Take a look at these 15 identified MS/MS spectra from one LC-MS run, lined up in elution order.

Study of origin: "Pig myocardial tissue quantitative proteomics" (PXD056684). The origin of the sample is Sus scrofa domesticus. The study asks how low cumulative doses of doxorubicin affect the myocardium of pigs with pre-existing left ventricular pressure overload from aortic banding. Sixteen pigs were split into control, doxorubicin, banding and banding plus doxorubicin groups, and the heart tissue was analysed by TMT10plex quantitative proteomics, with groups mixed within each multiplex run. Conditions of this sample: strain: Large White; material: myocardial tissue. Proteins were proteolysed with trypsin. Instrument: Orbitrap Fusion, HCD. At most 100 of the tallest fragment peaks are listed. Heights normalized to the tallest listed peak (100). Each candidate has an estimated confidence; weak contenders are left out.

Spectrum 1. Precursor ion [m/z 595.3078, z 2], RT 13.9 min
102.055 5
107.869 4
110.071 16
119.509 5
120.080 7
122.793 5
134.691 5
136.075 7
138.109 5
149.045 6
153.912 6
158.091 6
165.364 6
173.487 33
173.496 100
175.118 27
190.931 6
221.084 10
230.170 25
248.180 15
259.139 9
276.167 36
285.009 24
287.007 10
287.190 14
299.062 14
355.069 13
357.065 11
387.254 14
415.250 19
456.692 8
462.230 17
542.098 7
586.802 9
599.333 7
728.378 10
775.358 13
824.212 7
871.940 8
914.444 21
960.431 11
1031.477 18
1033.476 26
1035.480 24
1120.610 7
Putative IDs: {"(+229.16)-GQPSEGETR": "probable"}
Peak identities:
- 102.055: imm E
- 158.091: y1-NH3
- 175.118: y1
- 230.170: intact tag
- 259.139: y2-NH3
- 276.167: y2
- 287.190: b1
- 387.254: a2
- 415.250: b2
- 462.230: y4
- 599.333: b4
- 728.378: b5
- 775.358: y7
- 914.444: b7

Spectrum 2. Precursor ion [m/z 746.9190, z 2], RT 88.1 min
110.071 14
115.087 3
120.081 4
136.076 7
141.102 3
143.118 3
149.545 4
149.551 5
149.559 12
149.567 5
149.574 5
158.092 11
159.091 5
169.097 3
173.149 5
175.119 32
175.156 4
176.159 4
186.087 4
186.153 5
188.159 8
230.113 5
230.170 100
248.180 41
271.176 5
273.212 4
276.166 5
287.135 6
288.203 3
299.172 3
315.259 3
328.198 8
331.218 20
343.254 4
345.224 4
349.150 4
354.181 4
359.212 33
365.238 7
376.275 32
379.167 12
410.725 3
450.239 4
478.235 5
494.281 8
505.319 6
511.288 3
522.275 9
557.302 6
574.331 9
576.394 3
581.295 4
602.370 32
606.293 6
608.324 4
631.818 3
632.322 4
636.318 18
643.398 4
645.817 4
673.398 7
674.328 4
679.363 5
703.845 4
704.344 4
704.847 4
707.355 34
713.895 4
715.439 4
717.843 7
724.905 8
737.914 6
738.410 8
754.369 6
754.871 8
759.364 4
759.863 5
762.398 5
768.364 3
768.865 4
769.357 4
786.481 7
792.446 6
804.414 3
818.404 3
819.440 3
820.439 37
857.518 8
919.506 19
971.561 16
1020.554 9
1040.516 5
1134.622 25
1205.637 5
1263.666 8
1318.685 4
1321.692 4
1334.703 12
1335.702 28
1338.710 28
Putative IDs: {"(+229.16)-EYNALVTQGLR": "confident"}
Protein match: Mth938 domain-containing protein (AAMDC, A0A4X1U924)
Peak identities:
- 136.076: imm Y
- 158.092: y1-NH3
- 175.119: y1
- 230.170: intact tag
- 271.176: y2-NH3
- 287.135: internal-TQG
- 288.203: y2
- 299.172: internal-NAL
- 328.198: y3-NH3
- 331.218: a1
- 345.224: y3
- 349.150: internal-YNA
- 359.212: b1
- 494.281: a2
- 522.275: b2
- 557.302: y5-NH3
- 574.331: y5
- 608.324: a3
- 636.318: b3
- 673.398: y6
- 679.363: a4
- 707.355: b4
- 737.914: prec-H2O^2
- 738.410: prec-NH3^2
- 786.481: y7
- 792.446: a5
- 820.439: b5
- 857.518: y8
- 919.506: b6
- 971.561: y9
- 1020.554: b7
- 1134.622: y10
- 1205.637: b9

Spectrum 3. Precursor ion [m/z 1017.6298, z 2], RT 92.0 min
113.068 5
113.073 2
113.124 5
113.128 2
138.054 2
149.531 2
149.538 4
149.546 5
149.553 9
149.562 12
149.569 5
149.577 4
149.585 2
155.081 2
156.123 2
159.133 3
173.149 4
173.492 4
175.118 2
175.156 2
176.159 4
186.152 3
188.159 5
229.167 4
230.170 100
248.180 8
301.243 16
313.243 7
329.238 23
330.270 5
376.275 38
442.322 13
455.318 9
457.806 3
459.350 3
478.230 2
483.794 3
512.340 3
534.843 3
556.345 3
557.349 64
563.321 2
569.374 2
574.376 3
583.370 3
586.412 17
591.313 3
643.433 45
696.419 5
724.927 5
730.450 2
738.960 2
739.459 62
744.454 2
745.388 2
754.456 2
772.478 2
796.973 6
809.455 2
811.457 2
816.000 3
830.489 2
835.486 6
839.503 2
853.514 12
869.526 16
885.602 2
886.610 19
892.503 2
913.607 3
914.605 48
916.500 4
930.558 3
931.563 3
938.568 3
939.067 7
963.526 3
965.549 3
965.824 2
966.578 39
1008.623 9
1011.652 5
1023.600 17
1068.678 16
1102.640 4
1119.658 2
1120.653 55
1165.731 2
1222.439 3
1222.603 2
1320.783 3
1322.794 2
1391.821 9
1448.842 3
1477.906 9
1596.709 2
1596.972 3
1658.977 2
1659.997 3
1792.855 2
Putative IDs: {"(+229.16)-VLDK(+229.16)PGPPEGPLK(+229.16)": "confident"}
Peak identities:
- 155.081: internal-PG
- 230.170: intact tag
- 301.243: a1
- 329.238: b1
- 376.275: y1
- 442.322: b2
- 455.318: internal-K(+229.16)P
- 478.230: internal-PGPPE
- 483.794: y7^2
- 512.340: internal-K(+229.16)PG
- 534.843: b6^2
- 557.349: b3
- 583.370: b7^2
- 586.412: y3
- 591.313: internal-PPEGPL
- 643.433: y4
- 696.419: b9^2
- 724.927: b10^2
- 730.450: y10-H2O^2
- 739.459: y10^2
- 772.478: y5
- 796.973: y11^2
- 853.514: y12^2
- 869.526: y6
- 886.610: a4
- 914.605: b4
- 966.578: y7
- 1008.623: prec-H2O^2
- 1011.652: b5
- 1023.600: y8
- 1068.678: b6
- 1102.640: y9-H2O
- 1120.653: y9
- 1165.731: b7
- 1391.821: b9
- 1448.842: b10
- 1477.906: y10
- 1658.977: b12

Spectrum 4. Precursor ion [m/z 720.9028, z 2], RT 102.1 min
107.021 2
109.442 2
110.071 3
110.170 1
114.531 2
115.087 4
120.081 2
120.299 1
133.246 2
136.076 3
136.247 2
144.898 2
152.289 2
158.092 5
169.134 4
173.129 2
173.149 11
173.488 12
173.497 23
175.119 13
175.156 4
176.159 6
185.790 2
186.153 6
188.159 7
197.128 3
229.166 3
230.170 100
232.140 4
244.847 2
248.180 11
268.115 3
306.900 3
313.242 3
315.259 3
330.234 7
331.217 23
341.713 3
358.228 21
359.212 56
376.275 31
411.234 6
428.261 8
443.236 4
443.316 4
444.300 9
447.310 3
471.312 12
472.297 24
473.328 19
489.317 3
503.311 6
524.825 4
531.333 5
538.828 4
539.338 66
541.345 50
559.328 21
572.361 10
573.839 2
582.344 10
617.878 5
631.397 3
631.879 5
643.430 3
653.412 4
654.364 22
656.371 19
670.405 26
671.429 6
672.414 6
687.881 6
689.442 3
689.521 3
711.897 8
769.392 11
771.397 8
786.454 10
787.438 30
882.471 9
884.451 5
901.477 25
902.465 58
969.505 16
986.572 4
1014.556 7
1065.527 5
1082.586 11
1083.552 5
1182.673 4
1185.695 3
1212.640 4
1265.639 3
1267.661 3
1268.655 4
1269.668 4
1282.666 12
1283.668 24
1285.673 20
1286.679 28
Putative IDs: {"(+229.16)-ELSLDDYK(+229.16)": "confident"}
Peak identities:
- 136.076: imm Y
- 230.170: intact tag
- 331.217: a1
- 359.212: b1
- 376.275: y1
- 444.300: a2
- 472.297: b2
- 531.333: a3
- 539.338: y2
- 559.328: b3
- 654.364: y3
- 672.414: b4
- 711.897: prec-H2O^2
- 769.392: y4
- 787.438: b5
- 882.471: y5
- 884.451: b6-H2O
- 902.465: b6
- 969.505: y6
- 1065.527: b7
- 1082.586: y7

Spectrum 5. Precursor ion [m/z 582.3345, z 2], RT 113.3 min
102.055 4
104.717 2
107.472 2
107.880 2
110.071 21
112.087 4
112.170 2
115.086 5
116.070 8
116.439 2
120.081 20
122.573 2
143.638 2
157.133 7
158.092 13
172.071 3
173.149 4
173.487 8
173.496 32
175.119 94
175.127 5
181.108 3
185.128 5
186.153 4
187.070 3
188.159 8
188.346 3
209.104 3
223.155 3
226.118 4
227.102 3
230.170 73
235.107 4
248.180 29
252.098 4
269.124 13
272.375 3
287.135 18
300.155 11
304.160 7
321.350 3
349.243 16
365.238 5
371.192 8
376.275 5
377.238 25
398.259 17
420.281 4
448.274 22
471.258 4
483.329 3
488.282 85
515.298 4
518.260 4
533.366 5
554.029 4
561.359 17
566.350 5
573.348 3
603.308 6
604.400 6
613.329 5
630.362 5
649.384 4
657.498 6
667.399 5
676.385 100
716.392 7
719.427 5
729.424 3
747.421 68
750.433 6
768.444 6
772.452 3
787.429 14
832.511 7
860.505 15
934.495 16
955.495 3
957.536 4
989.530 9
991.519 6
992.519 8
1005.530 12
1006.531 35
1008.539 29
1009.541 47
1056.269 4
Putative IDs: {"(+229.16)-FALDAIER": "confident"}
Peak identities:
- 102.055: imm E
- 112.087: imm R-NH3
- 120.081: imm F
- 157.133: internal-AL-CO
- 158.092: y1-NH3
- 175.119: y1
- 185.128: internal-AL
- 187.070: internal-DA
- 230.170: intact tag
- 287.135: y2-NH3
- 300.155: internal-ALD
- 304.160: y2
- 349.243: a1
- 371.192: internal-ALDA
- 377.238: b1
- 420.281: a2
- 448.274: b2
- 471.258: y4-NH3
- 488.282: y4
- 533.366: a3
- 561.359: b3
- 603.308: y5
- 676.385: b4
- 716.392: y6
- 719.427: a5
- 747.421: b5
- 787.429: y7
- 832.511: a6
- 860.505: b6

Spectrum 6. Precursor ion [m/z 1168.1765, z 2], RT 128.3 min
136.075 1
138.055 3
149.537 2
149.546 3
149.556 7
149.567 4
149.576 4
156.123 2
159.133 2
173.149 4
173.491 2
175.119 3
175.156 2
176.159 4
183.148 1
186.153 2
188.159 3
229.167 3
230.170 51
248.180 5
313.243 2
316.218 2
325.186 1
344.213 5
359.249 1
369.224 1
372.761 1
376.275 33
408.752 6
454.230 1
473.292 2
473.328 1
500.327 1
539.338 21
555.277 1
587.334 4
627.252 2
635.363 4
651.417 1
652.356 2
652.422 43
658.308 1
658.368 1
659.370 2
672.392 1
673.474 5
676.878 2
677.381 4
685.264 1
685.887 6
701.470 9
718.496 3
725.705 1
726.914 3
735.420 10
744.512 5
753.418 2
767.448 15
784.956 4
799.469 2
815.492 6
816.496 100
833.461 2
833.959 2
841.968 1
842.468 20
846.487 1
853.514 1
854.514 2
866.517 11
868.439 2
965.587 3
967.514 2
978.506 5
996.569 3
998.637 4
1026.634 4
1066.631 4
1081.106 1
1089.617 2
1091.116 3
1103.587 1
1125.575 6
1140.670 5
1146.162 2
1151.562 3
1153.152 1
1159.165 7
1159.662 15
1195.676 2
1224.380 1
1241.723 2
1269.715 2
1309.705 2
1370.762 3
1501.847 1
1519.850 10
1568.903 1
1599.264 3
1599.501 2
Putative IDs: {"(+229.16)-NK(+229.16)DPLNETVVDLYK(+229.16)": "confident"}
Peak identities:
- 136.075: imm Y
- 230.170: intact tag
- 316.218: a1
- 325.186: internal-PLN
- 344.213: b1
- 359.249: y1-NH3
- 376.275: y1
- 454.230: internal-PLNE
- 473.292: internal-K(+229.16)D
- 539.338: y2
- 555.277: internal-PLNET
- 635.363: b7^2
- 652.422: y3
- 673.474: a2
- 676.878: b8-H2O^2
- 677.381: b8-H2O^2 13C
- 685.887: b8^2
- 701.470: b2
- 726.914: b9-NH3^2
- 735.420: b9^2
- 767.448: y4
- 784.956: b10^2
- 799.469: b3-NH3
- 816.496: b3
- 833.461: b11-H2O^2
- 833.959: b11-NH3^2
- 842.468: b11^2
- 866.517: y5
- 965.587: y6
- 996.569: y13^2
- 998.637: a5
- 1026.634: b5
- 1066.631: y7
- 1140.670: b6
- 1159.165: prec-H2O^2
- 1159.662: prec-NH3^2
- 1195.676: y8
- 1241.723: a7
- 1269.715: b7
- 1370.762: b8
- 1501.847: y11-H2O
- 1519.850: y11
- 1568.903: b10

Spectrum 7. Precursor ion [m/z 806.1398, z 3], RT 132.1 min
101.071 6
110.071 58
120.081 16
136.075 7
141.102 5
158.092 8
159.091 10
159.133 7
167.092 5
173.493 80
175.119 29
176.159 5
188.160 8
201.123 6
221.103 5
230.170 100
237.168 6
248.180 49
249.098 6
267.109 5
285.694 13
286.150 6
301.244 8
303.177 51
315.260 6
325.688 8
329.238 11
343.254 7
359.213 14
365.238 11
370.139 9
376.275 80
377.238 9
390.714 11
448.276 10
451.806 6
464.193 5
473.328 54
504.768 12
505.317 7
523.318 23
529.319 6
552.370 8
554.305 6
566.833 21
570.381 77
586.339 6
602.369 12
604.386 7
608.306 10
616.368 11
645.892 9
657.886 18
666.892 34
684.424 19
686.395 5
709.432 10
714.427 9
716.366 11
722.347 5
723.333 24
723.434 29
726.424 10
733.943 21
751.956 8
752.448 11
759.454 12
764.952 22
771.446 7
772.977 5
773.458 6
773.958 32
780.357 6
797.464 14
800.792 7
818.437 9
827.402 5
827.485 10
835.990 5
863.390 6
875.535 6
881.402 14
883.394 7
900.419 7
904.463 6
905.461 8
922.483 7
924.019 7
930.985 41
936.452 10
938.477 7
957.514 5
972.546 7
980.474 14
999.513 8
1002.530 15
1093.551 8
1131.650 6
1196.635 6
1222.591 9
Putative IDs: {"(+229.16)-EITK(+229.16)DSVTLTWNPPK(+229.16)": "confident"}
Peak identities:
- 159.091: imm W
- 230.170: intact tag
- 237.168: y2^2
- 285.694: y3^2
- 359.213: b1
- 376.275: y1
- 473.328: y2
- 523.318: b5^2
- 552.370: y3-H2O
- 566.833: b6^2
- 570.381: y3
- 616.368: b7^2
- 657.886: b8-H2O^2
- 666.892: b8^2
- 684.424: y4
- 686.395: y10^2
- 714.427: b9-H2O^2
- 723.434: b9^2
- 764.952: b10-H2O^2
- 773.958: b10^2
- 924.019: b12^2
- 972.546: b13^2

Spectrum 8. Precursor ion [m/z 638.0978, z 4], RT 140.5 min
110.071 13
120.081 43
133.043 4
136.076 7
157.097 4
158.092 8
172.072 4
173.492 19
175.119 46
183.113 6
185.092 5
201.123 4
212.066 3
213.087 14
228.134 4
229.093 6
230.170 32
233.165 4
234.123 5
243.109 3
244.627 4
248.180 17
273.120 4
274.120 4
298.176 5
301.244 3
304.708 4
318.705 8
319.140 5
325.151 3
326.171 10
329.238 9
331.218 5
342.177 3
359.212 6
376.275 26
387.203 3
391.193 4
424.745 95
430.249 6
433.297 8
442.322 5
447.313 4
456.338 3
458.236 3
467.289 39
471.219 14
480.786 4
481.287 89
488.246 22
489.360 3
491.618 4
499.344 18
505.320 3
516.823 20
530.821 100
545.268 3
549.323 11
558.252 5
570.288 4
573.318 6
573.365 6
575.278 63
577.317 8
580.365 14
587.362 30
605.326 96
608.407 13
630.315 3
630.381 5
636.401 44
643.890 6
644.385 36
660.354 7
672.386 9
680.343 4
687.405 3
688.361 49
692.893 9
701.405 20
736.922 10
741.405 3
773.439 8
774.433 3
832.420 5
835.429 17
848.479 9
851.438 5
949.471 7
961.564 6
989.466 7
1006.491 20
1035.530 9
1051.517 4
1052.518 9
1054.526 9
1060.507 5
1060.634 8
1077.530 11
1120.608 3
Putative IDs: {"(+229.16)-VIGHPDIVINNAAGNFISPSER": "confident"}
Peak identities:
- 110.071: imm H
- 120.081: imm F
- 157.097: internal-SP-CO
- 158.092: y1-NH3
- 172.072: internal-GN
- 175.119: y1
- 183.113: internal-IS-H2O
- 185.092: internal-SP
- 201.123: internal-IS
- 213.087: internal-PD
- 228.134: internal-IN
- 229.093: internal-NN
- 230.170: intact tag
- 243.109: internal-AGN
- 244.627: y4^2
- 298.176: internal-ISP
- 301.244: a1
- 318.705: b4^2
- 319.140: internal-GNF
- 326.171: internal-PDI
- 329.238: b1
- 342.177: internal-INN
- 391.193: y3
- 424.745: b6^2
- 442.322: b2
- 471.219: y4-NH3
- 481.287: b7^2
- 488.246: y4
- 499.344: b3
- 530.821: b8^2
- 558.252: y5-NH3
- 575.278: y5
- 587.362: b9^2
- 608.407: a4
- 636.401: b4
- 644.385: b10^2
- 688.361: y6
- 692.893: b11-NH3^2
- 701.405: b11^2
- 736.922: b12^2
- 835.429: y7
- 848.479: b6
- 949.471: y8
- 961.564: b7
- 989.466: y9-NH3
- 1006.491: y9
- 1054.526: y20^2
- 1060.507: y10-NH3
- 1060.634: b8
- 1077.530: y10

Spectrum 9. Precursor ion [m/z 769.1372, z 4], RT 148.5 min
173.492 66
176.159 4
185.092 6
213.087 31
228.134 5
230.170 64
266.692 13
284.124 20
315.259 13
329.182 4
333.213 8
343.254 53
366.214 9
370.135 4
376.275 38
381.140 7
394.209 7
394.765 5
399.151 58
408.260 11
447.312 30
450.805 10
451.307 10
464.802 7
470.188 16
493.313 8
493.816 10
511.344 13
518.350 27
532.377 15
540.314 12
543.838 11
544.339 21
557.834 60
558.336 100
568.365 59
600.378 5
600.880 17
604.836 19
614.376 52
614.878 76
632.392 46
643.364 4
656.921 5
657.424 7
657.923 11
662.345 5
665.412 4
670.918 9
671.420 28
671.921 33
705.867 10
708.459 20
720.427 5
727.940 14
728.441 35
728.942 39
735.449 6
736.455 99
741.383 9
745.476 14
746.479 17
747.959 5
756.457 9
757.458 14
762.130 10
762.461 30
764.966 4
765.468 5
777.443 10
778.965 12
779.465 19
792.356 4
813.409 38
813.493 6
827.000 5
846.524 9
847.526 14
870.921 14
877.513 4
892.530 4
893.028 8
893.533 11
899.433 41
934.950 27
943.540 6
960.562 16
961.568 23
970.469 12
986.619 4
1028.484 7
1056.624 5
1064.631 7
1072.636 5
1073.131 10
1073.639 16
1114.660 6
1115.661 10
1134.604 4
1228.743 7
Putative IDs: {"(+229.16)-IPAGPAPDADAAGDSGASDEWVFDRK(+229.16)": "confident"}
Peak identities:
- 230.170: intact tag
- 266.692: y2^2
- 284.124: internal-APD
- 315.259: a1
- 343.254: b1
- 376.275: y1
- 394.209: internal-PAGPA
- 399.151: internal-PDAD
- 470.188: internal-PDADA
- 511.344: b3
- 532.377: y2
- 540.314: y6^2
- 568.365: b4
- 604.836: y7^2
- 662.345: y8^2
- 665.412: b5
- 705.867: y9^2
- 708.459: a6
- 736.455: b6
- 741.383: y10^2
- 777.443: y4-NH3
- 813.409: y12^2
- 870.921: y13^2
- 893.533: y5
- 899.433: y14^2
- 934.950: y15^2
- 970.469: y16^2
- 1134.604: b10

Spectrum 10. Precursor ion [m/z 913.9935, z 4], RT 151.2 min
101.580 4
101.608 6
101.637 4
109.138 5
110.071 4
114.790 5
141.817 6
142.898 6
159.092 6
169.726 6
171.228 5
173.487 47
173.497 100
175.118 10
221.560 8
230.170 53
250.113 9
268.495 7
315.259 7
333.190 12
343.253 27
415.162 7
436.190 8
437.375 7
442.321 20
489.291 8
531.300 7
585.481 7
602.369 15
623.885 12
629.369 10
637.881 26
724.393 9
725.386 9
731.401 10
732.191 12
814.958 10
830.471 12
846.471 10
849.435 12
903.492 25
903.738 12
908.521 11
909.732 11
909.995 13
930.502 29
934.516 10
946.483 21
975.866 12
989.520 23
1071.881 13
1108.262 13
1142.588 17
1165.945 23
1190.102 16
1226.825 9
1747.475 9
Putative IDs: {"(+229.16)-LVC(+57.02)EVSK(+229.16)PGAEVTWYK(+229.16)GDEEIIETGR": "probable"}
Peak identities:
- 159.092: imm W
- 175.118: y1
- 230.170: intact tag
- 315.259: a1
- 333.190: y3
- 343.253: b1
- 442.321: b2
- 629.369: b7-NH3^2
- 637.881: b7^2
- 731.401: b4
- 814.958: b11^2
- 830.471: b5
- 909.732: prec-NH3^4
- 946.483: y8
- 1190.102: y19^2

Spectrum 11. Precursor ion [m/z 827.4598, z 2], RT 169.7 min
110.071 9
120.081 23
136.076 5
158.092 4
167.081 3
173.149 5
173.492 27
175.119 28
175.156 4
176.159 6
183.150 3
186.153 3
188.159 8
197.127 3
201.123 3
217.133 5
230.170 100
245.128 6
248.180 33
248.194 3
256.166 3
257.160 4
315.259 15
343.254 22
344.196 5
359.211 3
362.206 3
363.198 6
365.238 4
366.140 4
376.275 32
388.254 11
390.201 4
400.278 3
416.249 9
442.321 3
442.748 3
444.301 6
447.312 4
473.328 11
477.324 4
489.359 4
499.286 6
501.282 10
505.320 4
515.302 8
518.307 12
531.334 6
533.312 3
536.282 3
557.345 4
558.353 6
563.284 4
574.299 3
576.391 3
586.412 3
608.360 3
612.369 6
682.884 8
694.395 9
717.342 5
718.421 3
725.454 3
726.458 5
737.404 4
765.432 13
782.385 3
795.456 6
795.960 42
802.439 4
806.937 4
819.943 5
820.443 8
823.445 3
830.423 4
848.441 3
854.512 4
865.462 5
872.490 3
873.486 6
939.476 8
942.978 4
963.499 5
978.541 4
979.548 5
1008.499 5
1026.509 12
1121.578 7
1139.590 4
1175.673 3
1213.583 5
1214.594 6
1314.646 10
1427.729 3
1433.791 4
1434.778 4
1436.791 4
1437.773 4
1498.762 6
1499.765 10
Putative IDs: {"(+229.16)-WM(+15.99)IIQEMTK(+229.16)": "probable"}
Peak identities:
- 230.170: intact tag
- 376.275: y1
- 388.254: a1
- 416.249: b1
- 477.324: y2
- 499.286: b2-CH4SO
- 563.284: b2
- 608.360: y3
- 612.369: b3-CH4SO
- 725.454: b4-CH4SO
- 737.404: y4
- 795.456: prec-CH4SO^2
- 848.441: y5-NH3
- 865.462: y5
- 978.541: y6

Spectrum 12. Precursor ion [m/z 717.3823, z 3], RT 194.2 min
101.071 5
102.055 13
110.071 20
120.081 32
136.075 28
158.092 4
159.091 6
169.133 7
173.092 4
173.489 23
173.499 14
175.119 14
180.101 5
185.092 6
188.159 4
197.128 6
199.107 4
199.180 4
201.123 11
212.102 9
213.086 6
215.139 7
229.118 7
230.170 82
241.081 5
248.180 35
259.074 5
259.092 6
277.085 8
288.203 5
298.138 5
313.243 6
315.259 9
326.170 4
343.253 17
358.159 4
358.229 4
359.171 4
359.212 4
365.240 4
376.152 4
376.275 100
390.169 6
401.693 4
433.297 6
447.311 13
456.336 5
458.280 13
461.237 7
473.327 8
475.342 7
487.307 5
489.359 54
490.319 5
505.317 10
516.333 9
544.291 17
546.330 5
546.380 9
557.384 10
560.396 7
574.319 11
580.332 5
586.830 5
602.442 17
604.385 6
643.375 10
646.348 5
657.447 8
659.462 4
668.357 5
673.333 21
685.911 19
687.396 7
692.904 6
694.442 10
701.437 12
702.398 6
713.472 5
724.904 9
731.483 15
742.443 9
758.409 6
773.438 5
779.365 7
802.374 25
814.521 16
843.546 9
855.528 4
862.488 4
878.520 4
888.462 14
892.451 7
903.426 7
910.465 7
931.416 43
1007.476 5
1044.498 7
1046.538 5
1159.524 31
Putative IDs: {"(+229.16)-GAGEEEEIDIM(+15.99)ELLK(+229.16)": "confident"}
Protein match: Titin (A0A480SN35)
Peak identities:
- 102.055: imm E
- 230.170: intact tag
- 358.159: internal-EID
- 358.229: b2
- 376.152: internal-DIM(+15.99)
- 376.275: y1
- 390.169: internal-IM(+15.99)E
- 489.359: y2
- 544.291: b4
- 602.442: y3
- 673.333: b5
- 713.472: y4-H2O
- 731.483: y4
- 802.374: b6
- 814.521: y5-CH4SO
- 878.520: y5
- 903.426: a7
- 931.416: b7
- 1044.498: b8
- 1159.524: b9
Further peaks fit a co-eluting peptide: (+229.16)-AC(+57.02)LISM(+15.99)GYDLGEAEFAR (3+, m/z 716.68): y1 175.119, b2 461.237, b3 574.319, y7 779.365, y8 892.451, y9 1007.476

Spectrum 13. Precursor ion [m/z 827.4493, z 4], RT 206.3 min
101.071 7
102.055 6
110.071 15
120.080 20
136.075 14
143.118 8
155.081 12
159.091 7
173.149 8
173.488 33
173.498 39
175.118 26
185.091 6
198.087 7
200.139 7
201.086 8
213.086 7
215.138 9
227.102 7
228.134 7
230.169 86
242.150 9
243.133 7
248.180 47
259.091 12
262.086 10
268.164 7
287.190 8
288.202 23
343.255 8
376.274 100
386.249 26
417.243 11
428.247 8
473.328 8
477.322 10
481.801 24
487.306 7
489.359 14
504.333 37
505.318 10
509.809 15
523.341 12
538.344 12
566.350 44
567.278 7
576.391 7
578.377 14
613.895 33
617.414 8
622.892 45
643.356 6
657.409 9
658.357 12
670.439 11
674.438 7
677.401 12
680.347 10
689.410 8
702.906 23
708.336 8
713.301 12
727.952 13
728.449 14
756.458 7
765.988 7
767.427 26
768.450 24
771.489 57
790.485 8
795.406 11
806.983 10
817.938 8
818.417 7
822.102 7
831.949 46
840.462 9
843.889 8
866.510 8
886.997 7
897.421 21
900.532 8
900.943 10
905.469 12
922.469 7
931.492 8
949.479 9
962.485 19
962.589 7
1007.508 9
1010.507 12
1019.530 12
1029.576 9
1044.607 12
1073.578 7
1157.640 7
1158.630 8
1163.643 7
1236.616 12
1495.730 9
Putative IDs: {"(+229.16)-K(+229.16)ALC(+57.02)SLIC(+57.02)EEM(+15.99)NILGAEEPGIQK(+229.16)": "confident"}
Peak identities:
- 101.071: imm Q
- 102.055: imm E
- 230.169: intact tag
- 242.150: internal-LGA
- 268.164: internal-PGI
- 376.274: y1
- 386.249: y5^2
- 487.306: y2-NH3
- 504.333: y2
- 509.809: b5^2
- 566.350: b6^2
- 617.414: y3
- 622.892: b7^2
- 657.409: y4-NH3
- 674.438: y4
- 702.906: b8^2
- 767.427: b9^2
- 771.489: y5
- 831.949: b10^2
- 900.532: y6
- 905.469: b11^2
- 962.485: b12^2
- 1010.507: b13-NH3^2
- 1029.576: y7
- 1157.640: y9
Further peaks fit a co-eluting peptide: (+229.16)-DTFTTPGPPYALTVVDVTK(+229.16) (3+, m/z 827.46): y2 477.322, y3 576.391, y5 790.485, b5 795.406, b7 949.479

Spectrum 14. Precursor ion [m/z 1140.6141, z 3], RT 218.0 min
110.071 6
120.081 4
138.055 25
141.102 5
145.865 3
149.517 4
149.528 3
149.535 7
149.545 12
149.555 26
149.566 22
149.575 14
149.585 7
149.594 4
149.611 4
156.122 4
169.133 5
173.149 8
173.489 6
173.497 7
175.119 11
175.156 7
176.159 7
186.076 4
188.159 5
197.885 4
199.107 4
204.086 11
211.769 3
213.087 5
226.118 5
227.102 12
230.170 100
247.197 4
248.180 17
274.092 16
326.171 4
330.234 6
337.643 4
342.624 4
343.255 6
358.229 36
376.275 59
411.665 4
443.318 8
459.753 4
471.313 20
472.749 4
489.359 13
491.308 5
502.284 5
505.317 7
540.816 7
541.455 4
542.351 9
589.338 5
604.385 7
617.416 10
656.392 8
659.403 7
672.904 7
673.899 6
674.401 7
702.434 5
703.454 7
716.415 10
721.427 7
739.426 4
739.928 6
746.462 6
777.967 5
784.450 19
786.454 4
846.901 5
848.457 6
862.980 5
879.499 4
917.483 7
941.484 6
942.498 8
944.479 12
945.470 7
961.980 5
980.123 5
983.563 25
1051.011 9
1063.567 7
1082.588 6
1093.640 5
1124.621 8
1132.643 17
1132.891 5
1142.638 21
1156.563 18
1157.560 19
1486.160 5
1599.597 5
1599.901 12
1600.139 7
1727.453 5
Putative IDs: {"(+229.16)-QIANQC(+57.02)PDPSC(+57.02)K(+229.16)QDLLAYLEQIK(+229.16)": "confident"}
Peak identities:
- 230.170: intact tag
- 330.234: a1
- 358.229: b1
- 376.275: y1
- 443.318: a2
- 471.313: b2
- 489.359: y2
- 542.351: b3
- 617.416: y3
- 656.392: b4
- 746.462: y4
- 784.450: b5
- 944.479: b6
- 945.470: internal-PSC(+57.02)K(+229.16)QD
- 1051.011: b14^2
- 1093.640: y7
- 1132.643: y15^2
- 1156.563: b8
- 1157.560: b8 13C

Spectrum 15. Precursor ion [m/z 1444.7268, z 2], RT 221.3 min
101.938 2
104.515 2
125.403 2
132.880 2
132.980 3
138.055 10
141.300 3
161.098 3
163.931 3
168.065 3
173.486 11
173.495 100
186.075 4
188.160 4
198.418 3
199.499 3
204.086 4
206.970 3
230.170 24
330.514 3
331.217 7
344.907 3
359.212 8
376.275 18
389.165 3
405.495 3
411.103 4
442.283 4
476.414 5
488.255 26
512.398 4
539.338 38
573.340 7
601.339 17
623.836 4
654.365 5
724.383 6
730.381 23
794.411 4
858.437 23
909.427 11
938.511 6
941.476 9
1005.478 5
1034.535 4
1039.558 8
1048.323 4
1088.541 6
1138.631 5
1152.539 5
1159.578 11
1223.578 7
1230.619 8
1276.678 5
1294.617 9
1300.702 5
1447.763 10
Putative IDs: {"(+229.16)-EEIEQM(+15.99)FAAFPPDVTGNLDYK(+229.16)": "confident"}
Peak identities:
- 230.170: intact tag
- 331.217: a1
- 359.212: b1
- 376.275: y1
- 488.255: b2
- 539.338: y2
- 573.340: a3
- 601.339: b3
- 654.365: y3
- 724.383: y11^2
- 730.381: b4
- 858.437: b5
- 938.511: y6
- 941.476: b6-CH4SO
- 1005.478: b6
- 1039.558: y7
- 1088.541: b7-CH4SO
- 1138.631: y8
- 1152.539: b7
- 1159.578: b8-CH4SO
- 1223.578: b8
- 1230.619: b9-CH4SO
- 1294.617: b9
- 1447.763: y11